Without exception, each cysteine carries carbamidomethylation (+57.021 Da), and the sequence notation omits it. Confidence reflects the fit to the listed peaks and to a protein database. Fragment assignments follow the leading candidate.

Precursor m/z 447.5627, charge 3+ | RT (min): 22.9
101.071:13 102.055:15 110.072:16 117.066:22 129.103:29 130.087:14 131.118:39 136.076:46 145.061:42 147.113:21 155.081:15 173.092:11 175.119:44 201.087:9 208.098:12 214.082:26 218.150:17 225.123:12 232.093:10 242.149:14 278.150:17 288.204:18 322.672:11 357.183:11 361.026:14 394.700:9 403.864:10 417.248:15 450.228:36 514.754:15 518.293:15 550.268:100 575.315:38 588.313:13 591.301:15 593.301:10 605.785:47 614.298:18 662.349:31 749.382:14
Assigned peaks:
175.119 y(1) +R
450.228 y(6)++
514.754 y(7)++ +E
550.268 y(8)++ +A
614.298 y(9)++ +Q
242.149 b(2) +LQ
591.301 y(4)-NH3
605.785 y(9)-NH3++
225.123 b(2)-NH3
101.071 immonium Q
102.055 immonium E
136.076 immonium Y
Top hit: LQAEYQNYRR
Reliability: 99%
PTMs: none
Molecular formula: C58H89N19O18
Calculated mass: 1339.6633 Da
Bonds covered: 5 of 9
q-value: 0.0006

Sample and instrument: organism=Streptomyces peucetius subsp. caesius. Digestion: trypsin. Acquisition: HCD on Q Exactive HF.